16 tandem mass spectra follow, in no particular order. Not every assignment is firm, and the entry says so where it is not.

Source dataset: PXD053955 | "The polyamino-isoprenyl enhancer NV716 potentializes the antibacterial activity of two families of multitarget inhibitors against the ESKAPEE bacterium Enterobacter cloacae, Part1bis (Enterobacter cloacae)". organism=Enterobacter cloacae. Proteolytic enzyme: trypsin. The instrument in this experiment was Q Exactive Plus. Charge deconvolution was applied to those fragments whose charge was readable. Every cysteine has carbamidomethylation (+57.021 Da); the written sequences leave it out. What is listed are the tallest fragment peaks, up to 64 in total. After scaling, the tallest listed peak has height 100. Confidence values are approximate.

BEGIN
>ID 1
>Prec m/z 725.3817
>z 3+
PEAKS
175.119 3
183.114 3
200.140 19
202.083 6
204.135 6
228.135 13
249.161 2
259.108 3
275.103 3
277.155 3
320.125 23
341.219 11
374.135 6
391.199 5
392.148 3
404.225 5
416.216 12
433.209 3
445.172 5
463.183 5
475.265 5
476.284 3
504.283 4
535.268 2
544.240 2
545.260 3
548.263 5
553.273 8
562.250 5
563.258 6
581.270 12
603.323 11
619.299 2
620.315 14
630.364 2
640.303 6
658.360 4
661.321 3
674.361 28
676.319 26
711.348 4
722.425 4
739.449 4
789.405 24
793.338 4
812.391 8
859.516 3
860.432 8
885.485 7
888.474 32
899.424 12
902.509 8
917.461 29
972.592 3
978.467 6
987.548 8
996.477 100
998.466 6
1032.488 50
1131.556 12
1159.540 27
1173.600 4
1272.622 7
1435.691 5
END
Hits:
1. NLLK[Carbamyl]GGIYLYPSTASHPDGK	high
Calculated monoisotopic mass: 2173.1168 Da
Precursor mass error: +3.0 ppm
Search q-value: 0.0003
Stretches of unproven order: N1-L2, K4-I7, P17-D18, G19-K20
Ions assigned: 200.140 [a2], 204.135 [y2], 228.135 [b2], 249.161 [internal IY-CO], 277.155 [internal IY], 341.219 [b3], 391.199 [internal GGIY], 416.216 [y4], 535.268 [y5-H2O], 553.273 [y5], 581.270 [internal PSTASH], 640.303 [y6], 711.348 [y7], 722.425 [b7-NH3], 739.449 [b7], 812.391 [y8], 885.485 [b8-NH3], 899.424 [y9], 902.509 [b8], 917.461 [y17++], 978.467 [y10-H2O], 996.477 [y10], 1159.540 [y11], 1272.622 [y12], 1435.691 [y13]

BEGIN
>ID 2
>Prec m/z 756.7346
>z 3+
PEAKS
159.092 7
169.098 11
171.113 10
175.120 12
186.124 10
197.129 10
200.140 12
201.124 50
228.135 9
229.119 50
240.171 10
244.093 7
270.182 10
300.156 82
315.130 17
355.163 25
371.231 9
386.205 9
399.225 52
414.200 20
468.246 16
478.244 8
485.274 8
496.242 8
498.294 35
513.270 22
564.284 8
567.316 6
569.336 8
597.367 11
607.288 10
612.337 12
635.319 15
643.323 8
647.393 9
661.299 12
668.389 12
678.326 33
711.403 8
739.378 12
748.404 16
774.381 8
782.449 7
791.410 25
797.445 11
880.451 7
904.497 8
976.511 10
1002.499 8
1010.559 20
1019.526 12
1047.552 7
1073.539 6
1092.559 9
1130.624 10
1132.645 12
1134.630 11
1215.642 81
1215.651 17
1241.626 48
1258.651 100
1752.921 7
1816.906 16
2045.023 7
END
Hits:
1. DIAVVVAENVPAADILAECK[Carbamyl]K	high
Calculated monoisotopic mass: 2267.1831 Da
Precursor mass error: -0.5 ppm
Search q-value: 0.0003
Stretches of unproven order: D1-I2, A7-E8, N9-V10, P11-A13, C19-K21
Ions assigned: 169.098 [internal PA], 171.113 [internal AV], 197.129 [internal VP], 201.124 [a2], 229.119 [b2], 244.093 [internal EN], 270.182 [internal AVV], 300.156 [b3], 315.130 [internal AEN], 355.163 [internal PAAD], 371.231 [a4], 399.225 [b4], 414.200 [internal VAEN], 468.246 [internal PAADI], 478.244 [y3], 498.294 [b5], 597.367 [b6], 607.288 [y4], 661.299 [y5-NH3], 678.326 [y5], 774.381 [y6-NH3], 791.410 [y6], 797.445 [b8], 904.497 [y7], 976.511 [y18-NH3++], 1002.499 [y8-NH3], 1010.559 [b10], 1019.526 [y8], 1073.539 [y9-NH3], 1241.626 [y11-NH3], 1258.651 [y11], 1752.921 [y16-H2O]

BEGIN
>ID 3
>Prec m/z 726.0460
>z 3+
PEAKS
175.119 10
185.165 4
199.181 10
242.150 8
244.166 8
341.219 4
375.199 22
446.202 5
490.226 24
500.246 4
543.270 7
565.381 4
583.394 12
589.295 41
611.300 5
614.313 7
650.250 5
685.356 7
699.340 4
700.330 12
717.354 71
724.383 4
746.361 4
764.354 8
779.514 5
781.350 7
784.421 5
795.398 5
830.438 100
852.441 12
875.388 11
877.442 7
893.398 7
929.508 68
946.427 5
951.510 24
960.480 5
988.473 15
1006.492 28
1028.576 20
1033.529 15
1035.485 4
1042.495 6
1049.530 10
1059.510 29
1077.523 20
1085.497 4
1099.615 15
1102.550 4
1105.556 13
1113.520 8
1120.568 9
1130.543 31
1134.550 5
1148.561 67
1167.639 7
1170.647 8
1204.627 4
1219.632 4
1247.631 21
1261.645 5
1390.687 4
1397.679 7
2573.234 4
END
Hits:
1. EYK[Carbamyl]KGDEIAAVVLQVDAER	moderate
2. EYKK[Carbamyl]GDEIAAVVLQVDAER	very low
Same sequence; the site is what is uncertain.
Ions assigned (best match): 175.119 [y1], 242.150 [internal LQ], 341.219 [internal VLQ], 375.199 [y3], 446.202 [b3-H2O], 490.226 [y4], 589.295 [y5], 699.340 [y6-H2O], 700.330 [y6-NH3], 717.354 [y6], 764.354 [b6], 830.438 [y7], 875.388 [b7-H2O], 893.398 [b7], 929.508 [y8], 988.473 [b8-H2O], 1006.492 [b8], 1028.576 [y9], 1049.530 [a9], 1059.510 [b9-H2O], 1077.523 [b9], 1099.615 [y10], 1120.568 [a10], 1130.543 [b10-H2O], 1148.561 [b10], 1170.647 [y11], 1219.632 [a11], 1247.631 [b11]

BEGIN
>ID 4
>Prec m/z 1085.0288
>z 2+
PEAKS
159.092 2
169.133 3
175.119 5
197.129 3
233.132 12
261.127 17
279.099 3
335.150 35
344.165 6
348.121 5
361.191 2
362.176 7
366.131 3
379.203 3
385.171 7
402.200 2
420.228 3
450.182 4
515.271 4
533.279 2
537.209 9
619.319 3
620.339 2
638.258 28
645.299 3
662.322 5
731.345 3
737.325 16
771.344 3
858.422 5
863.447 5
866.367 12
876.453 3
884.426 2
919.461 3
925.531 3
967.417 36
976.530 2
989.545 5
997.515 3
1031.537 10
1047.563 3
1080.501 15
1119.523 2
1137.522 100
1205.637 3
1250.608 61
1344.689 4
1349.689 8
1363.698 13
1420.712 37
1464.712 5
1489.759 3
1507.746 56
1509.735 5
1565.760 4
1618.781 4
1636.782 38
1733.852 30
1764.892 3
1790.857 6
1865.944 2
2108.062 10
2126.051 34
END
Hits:
1. M[Oxidation]LTK[Carbamyl]ESGLLGLTEVTSDCR	high
Calculated monoisotopic mass: 2168.0453 Da
Precursor mass error: -1.0 ppm
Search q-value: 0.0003
Stretches of unproven order: M1-L2
Ions assigned: 175.119 [y1], 197.129 [b2-CH4SO], 233.132 [a2], 261.127 [b2], 335.150 [y2], 344.165 [b3-H2O], 362.176 [b3], 402.200 [internal TK[Carbamyl]E], 450.182 [y3], 533.279 [b4], 537.209 [y4], 638.258 [y5], 662.322 [b5], 731.345 [b6-H2O], 737.325 [y6], 866.367 [y7], 919.461 [b8], 967.417 [y8], 1080.501 [y9], 1137.522 [y10], 1250.608 [y11], 1363.698 [y12], 1420.712 [y13], 1507.746 [y14], 1618.781 [y15-H2O], 1636.782 [y15], 1790.857 [y16-NH3]

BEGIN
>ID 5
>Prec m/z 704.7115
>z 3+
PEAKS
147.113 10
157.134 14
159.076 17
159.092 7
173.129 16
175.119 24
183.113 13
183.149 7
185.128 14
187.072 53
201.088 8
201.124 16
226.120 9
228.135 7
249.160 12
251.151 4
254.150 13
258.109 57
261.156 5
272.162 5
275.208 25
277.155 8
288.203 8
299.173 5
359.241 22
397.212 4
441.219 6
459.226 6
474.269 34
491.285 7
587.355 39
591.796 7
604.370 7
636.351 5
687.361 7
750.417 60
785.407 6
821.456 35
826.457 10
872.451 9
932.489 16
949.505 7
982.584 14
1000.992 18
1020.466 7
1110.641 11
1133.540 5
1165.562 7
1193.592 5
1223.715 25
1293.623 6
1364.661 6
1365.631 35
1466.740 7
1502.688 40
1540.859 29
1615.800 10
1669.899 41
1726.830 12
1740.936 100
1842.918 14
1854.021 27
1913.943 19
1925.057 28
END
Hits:
1. GEALAEMSVLQHQILTDKK selected as M+1	low
2. GEALAEMSVLQHQLLTDKK selected as M+1	low
Mass alone cannot separate the I and L versions.
Ions assigned (best match): 147.113 [y1], 157.134 [internal AL-CO], 159.076 [a2], 185.128 [internal AL], 187.072 [b2], 201.088 [internal EA], 258.109 [b3], 275.208 [y2], 491.285 [y4], 604.370 [y5], 1223.715 [y10], 1540.859 [y13], 1669.899 [y14], 1740.936 [y15], 1854.021 [y16], 1925.057 [y17]

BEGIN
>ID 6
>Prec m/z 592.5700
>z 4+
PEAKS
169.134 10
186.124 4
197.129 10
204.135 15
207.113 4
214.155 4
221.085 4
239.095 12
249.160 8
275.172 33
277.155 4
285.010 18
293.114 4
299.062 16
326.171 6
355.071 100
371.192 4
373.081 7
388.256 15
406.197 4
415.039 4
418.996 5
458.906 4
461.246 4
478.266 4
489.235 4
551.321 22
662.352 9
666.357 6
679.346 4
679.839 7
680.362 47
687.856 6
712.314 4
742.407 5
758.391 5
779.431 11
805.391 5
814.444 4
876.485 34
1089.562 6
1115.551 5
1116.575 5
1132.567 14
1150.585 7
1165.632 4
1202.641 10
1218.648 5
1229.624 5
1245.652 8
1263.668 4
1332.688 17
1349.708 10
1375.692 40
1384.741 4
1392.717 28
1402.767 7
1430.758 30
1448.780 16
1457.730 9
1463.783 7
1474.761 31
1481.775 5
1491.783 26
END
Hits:
1. QLEKDDIK[Carbamyl]HIEVPVEYIAGK	moderate
2. QLEK[Carbamyl]DDIKHIEVPVEYIAGK	very low
Same sequence; the site is what is uncertain.
Ions assigned (best match): 169.134 [internal VP-CO], 186.124 [y2-H2O], 197.129 [internal VP], 204.135 [y2], 214.155 [a2], 249.160 [internal YI-CO], 275.172 [y3], 277.155 [internal YI], 293.114 [internal EY], 326.171 [internal EVP], 371.192 [b3], 388.256 [y4], 406.197 [internal EYI], 489.235 [internal PVEY], 551.321 [y5], 662.352 [y6-H2O], 666.357 [y17+++], 680.362 [y6], 687.856 [b11-H2O++], 712.314 [b6-NH3], 779.431 [y7], 876.485 [y8], 1132.567 [b9-H2O], 1150.585 [b9], 1245.652 [b10-H2O], 1263.668 [b10], 1375.692 [b11-NH3], 1392.717 [b11], 1463.783 [a12], 1474.761 [b12-NH3], 1491.783 [b12]

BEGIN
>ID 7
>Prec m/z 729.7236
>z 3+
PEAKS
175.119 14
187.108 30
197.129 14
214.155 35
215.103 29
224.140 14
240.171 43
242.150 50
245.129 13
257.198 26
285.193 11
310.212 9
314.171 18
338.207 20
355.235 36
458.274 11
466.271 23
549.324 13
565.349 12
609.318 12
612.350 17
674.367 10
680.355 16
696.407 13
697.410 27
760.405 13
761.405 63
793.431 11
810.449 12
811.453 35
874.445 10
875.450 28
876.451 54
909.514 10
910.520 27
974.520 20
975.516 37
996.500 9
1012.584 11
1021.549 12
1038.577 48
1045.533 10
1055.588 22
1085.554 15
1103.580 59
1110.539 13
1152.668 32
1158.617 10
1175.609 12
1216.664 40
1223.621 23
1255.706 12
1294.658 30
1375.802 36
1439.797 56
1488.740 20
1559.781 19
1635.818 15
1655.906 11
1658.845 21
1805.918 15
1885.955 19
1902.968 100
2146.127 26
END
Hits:
1. K[Carbamyl]LPFVAGHALNCYNAVTLR	high
Calculated monoisotopic mass: 2186.1419 Da
Precursor mass error: +3.2 ppm
Stretches of unproven order: K1-L2, G7-H8, C12-L18
Ions assigned: 175.119 [y1], 257.198 [a2], 285.193 [b2], 609.318 [internal PFVAGH], 996.500 [y8], 1110.539 [y9], 1223.621 [y10], 1294.658 [y11], 1488.740 [y13], 1559.781 [y14], 1658.845 [y15], 1805.918 [y16], 1885.955 [y17-NH3], 1902.968 [y17]

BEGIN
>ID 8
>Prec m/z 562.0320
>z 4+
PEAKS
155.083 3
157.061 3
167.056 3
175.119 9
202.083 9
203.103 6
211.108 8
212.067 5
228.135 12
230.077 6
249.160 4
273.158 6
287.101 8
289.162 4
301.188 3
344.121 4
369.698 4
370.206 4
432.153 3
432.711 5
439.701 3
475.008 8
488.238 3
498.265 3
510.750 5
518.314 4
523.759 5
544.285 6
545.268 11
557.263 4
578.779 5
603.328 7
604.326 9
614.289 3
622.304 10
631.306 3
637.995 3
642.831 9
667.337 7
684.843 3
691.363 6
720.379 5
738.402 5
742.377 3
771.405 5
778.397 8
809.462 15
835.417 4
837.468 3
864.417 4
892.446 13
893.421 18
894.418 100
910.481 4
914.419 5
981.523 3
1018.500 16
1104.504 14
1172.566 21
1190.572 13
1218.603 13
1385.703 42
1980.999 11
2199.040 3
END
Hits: no peptide assigned

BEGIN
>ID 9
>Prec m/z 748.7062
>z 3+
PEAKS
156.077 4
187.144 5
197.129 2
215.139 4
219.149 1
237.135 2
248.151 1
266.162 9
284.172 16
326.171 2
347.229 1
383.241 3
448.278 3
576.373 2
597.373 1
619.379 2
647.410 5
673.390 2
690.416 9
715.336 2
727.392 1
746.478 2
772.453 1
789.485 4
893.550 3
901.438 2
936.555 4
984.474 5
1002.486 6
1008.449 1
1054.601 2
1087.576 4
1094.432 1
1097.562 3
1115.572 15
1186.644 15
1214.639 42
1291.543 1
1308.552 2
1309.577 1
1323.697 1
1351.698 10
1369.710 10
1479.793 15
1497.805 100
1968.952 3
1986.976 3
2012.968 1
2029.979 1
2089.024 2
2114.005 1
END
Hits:
1. ITEYEKDENGEFVAK[Carbamyl]TSLK	low
Ions assigned: 187.144 [a2], 197.129 [b2-H2O], 215.139 [b2], 326.171 [b3-H2O], 347.229 [y3], 448.278 [y4], 619.379 [y5], 673.390 [y6-NH3], 690.416 [y6], 772.453 [y7-NH3], 789.485 [y7], 936.555 [y8], 1008.449 [b8], 1291.543 [b11-NH3], 1308.552 [b11], 2029.979 [y17], 2114.005 [y18-NH3]

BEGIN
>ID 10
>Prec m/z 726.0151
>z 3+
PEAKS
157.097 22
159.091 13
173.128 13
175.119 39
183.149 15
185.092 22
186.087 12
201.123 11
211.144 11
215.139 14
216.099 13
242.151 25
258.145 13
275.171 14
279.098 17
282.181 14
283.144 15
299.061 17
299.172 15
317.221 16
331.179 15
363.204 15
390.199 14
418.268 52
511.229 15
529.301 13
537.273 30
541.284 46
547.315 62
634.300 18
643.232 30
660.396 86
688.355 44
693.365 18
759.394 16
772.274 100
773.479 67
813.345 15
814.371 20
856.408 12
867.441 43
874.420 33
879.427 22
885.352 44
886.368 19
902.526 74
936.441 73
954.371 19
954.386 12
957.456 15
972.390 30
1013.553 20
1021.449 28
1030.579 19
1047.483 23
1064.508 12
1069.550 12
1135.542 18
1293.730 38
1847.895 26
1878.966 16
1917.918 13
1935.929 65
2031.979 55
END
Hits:
1. AAPSYEELSSSQELLETGIK with an aluminium ion in place of three protons (+23.958 Da) (unlocalised)	high
Ions assigned: 201.123 [y4-NH3++], 317.221 [y3], 418.268 [y4], 529.301 [y5-H2O], 547.315 [y5], 643.232 [b6], 660.396 [y6], 772.274 [b7], 773.479 [y7], 885.352 [b8], 902.526 [y8], 954.386 [b9-H2O], 972.390 [b9], 1013.553 [y9-NH3], 1030.579 [y9]

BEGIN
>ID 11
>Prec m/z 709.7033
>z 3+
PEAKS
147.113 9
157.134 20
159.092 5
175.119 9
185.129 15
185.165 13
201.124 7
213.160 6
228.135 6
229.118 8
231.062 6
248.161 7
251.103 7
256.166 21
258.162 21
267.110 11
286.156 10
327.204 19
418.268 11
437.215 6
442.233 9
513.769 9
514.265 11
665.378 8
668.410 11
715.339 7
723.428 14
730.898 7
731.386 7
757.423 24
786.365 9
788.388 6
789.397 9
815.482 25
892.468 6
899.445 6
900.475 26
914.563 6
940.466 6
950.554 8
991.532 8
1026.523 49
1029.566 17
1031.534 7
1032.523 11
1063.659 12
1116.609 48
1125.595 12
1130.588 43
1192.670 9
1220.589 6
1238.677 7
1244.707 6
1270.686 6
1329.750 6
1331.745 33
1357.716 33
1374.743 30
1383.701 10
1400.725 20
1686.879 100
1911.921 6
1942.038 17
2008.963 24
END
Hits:
1. DLLPLVEGCTVSTK[Carbamyl]HGMVK	low
Ions assigned: 147.113 [y1], 201.124 [a2], 229.118 [b2], 286.156 [y5++], 788.388 [y14++], 1029.566 [y9], 1130.588 [y10]

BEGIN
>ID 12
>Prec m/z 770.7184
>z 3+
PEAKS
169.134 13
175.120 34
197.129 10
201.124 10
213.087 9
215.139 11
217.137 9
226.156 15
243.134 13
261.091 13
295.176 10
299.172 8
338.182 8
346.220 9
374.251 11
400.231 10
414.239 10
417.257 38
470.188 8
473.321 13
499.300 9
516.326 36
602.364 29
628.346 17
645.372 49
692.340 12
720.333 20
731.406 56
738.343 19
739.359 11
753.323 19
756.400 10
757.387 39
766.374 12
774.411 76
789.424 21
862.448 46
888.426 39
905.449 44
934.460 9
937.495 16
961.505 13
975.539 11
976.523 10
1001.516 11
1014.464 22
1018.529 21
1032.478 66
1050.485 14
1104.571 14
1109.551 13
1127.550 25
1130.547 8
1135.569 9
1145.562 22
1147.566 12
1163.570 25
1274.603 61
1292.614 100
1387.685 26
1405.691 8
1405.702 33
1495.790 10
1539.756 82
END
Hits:
1. ETQELHPNTLELMEEVAK[Carbamyl]R	high
Calculated monoisotopic mass: 2309.1322 Da
Precursor mass error: +0.5 ppm
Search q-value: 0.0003
Stretches of unproven order: E1-H6, P7-T9
Ions assigned: 175.120 [y1], 197.129 [internal TL-H2O], 213.087 [b2-H2O], 215.139 [internal TL], 243.134 [internal EL], 261.091 [internal ME], 346.220 [y2], 400.231 [y3-NH3], 417.257 [y3], 470.188 [b4-H2O], 499.300 [y4-NH3], 516.326 [y4], 628.346 [y5-NH3], 645.372 [y5], 720.333 [b6-H2O], 738.343 [b6], 756.400 [y6-H2O], 757.387 [y6-NH3], 774.411 [y6], 888.426 [y7-NH3], 905.449 [y7], 1001.516 [y8-NH3], 1018.529 [y8], 1032.478 [b9-H2O], 1050.485 [b9], 1130.547 [y9-NH3], 1135.569 [a10], 1145.562 [b10-H2O], 1163.570 [b10], 1274.603 [b11-H2O], 1292.614 [b11], 1387.685 [b12-H2O], 1405.691 [b12]

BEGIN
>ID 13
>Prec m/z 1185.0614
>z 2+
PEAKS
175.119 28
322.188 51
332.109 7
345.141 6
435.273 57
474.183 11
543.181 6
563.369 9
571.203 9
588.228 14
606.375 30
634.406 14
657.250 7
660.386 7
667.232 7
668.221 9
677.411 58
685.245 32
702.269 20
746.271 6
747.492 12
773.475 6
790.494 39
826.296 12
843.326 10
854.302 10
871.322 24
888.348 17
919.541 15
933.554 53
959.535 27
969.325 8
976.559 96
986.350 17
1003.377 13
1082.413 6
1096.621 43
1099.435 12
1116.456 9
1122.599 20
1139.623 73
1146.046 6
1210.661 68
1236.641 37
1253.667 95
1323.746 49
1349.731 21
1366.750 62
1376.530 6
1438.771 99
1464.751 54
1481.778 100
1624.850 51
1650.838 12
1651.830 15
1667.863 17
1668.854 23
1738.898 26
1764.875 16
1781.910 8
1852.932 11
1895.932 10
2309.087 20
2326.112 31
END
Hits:
1. AASDENNWDLNYGEIAK[Carbamyl]IFR	high
Calculated monoisotopic mass: 2368.1084 Da
Precursor mass error: -0.1 ppm
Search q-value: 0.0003
Stretches of unproven order: A1-D4
Ions assigned: 175.119 [y1], 322.188 [y2], 332.109 [internal SDE], 345.141 [b4], 435.273 [y3], 474.183 [b5], 571.203 [b6-NH3], 588.228 [b6], 606.375 [y4], 660.386 [y5-NH3], 677.411 [y5], 685.245 [b7-NH3], 702.269 [b7], 773.475 [y6-NH3], 790.494 [y6], 871.322 [b8-NH3], 888.348 [b8], 919.541 [y7], 959.535 [y8-NH3], 976.559 [y8], 986.350 [b9-NH3], 1003.377 [b9], 1099.435 [b10-NH3], 1116.456 [b10], 1122.599 [y9-NH3], 1139.623 [y9], 1236.641 [y10-NH3], 1253.667 [y10], 1349.731 [y11-NH3], 1366.750 [y11], 1376.530 [b12-NH3], 1464.751 [y12-NH3], 1481.778 [y12], 1650.838 [y13-NH3], 1651.830 [y13-NH3 isotope], 1667.863 [y13], 1668.854 [y13 isotope], 1764.875 [y14-NH3], 1781.910 [y14], 1895.932 [y15]

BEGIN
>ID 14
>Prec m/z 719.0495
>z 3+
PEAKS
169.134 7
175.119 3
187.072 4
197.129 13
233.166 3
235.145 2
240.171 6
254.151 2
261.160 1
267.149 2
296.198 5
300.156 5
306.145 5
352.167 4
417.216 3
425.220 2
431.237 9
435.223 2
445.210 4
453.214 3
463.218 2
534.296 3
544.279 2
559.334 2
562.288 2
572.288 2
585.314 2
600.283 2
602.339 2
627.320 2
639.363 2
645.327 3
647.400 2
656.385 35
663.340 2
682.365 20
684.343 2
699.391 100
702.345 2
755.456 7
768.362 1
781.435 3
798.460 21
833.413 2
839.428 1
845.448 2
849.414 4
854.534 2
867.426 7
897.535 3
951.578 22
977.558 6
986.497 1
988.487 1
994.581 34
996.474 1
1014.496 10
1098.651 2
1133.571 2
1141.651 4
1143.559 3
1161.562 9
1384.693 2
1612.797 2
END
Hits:
1. EGIYVTGFFFPVVPK[Carbamyl]GQAR	high
Calculated monoisotopic mass: 2154.1262 Da
Precursor mass error: +0.2 ppm
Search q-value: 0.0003
Stretches of unproven order: E1-G2, G7-F8, G16-A18
Ions assigned: 169.134 [internal PV-CO], 175.119 [y1], 187.072 [b2], 197.129 [internal PV], 296.198 [internal PVV], 300.156 [b3], 306.145 [internal TGF], 352.167 [internal GFF], 431.237 [y4], 435.223 [a4], 445.210 [b4-H2O], 453.214 [internal TGFF], 463.218 [b4], 534.296 [a5], 544.279 [b5-H2O], 562.288 [b5], 585.314 [y5-NH3], 602.339 [y5], 645.327 [b6-H2O], 663.340 [b6], 682.365 [y6-NH3], 699.391 [y6], 702.345 [b7-H2O], 781.435 [y7-NH3], 798.460 [y7], 839.428 [a8], 849.414 [b8-H2O], 867.426 [b8], 897.535 [y8], 977.558 [y9-NH3], 986.497 [a9], 994.581 [y9], 1014.496 [b9], 1133.571 [a10], 1141.651 [y10], 1143.559 [b10-H2O], 1161.562 [b10]

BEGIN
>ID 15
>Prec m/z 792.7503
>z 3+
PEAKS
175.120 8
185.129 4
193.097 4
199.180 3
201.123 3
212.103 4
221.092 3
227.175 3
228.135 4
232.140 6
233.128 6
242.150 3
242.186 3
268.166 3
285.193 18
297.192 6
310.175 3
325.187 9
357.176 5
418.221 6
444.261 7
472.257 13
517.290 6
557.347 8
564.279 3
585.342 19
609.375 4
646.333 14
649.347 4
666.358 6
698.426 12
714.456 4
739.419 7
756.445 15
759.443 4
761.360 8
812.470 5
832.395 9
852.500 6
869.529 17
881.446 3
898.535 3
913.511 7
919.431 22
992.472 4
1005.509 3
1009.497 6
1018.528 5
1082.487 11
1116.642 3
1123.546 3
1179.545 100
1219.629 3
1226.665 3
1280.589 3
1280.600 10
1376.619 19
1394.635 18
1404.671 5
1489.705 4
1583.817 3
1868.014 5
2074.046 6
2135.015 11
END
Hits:
1. LK[Carbamyl]PGGIFLINTPYSADEVWGR	moderate
2. [Carbamyl]-LKPGGIFLINTPYSADEVWGR	very low
Same sequence; the site is what is uncertain.
Ions assigned (best match): 175.120 [y1], 199.180 [internal LI-CO], 212.103 [internal PGG], 227.175 [internal LI], 228.135 [internal IN], 232.140 [y2], 268.166 [b2-NH3], 285.193 [b2], 325.187 [internal PGGI], 418.221 [y3], 472.257 [internal PGGIF], 517.290 [y4], 585.342 [internal PGGIFL], 609.375 [b6], 646.333 [y5], 739.419 [b7-NH3], 756.445 [b7], 761.360 [y6], 832.395 [y7], 852.500 [b8-NH3], 869.529 [b8], 919.431 [y8], 1082.487 [y9], 1179.545 [y10], 1280.589 [y11], 1376.619 [y12-H2O], 1394.635 [y12], 1489.705 [y13-H2O], 2074.046 [y19-H2O]

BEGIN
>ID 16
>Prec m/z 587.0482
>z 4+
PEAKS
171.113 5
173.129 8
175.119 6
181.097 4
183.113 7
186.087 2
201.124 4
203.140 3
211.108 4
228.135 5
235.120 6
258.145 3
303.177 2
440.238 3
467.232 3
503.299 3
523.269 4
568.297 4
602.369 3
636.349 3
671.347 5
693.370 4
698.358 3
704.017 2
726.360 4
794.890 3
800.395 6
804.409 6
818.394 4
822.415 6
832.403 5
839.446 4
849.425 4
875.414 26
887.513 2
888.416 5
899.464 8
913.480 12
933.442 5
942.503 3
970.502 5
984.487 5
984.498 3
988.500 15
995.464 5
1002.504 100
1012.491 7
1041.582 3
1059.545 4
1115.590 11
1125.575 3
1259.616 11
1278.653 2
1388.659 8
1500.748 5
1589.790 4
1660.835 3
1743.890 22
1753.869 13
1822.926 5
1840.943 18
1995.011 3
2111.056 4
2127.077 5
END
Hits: unassigned